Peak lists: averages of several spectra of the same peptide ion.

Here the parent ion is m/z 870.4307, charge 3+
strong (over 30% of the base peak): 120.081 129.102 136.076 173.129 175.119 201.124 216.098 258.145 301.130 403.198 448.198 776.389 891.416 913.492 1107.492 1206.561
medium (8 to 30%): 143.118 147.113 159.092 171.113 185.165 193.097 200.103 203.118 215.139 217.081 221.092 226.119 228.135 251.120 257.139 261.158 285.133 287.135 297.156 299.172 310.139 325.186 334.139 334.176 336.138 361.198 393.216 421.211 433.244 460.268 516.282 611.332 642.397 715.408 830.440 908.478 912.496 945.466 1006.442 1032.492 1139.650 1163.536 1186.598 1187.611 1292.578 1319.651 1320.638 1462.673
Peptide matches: {"NTALAQQIAN[+0.9840]EGGVEAWMIAQQHK": "55%"}
What each peak is:
147.113 → y1
611.332 → y5
216.098 → b2
287.135 → b3
129.102 → y1-H2O
159.092 → imm W

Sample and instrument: The sample derives from Escherichia coli. Fragmentation was carried out by HCD.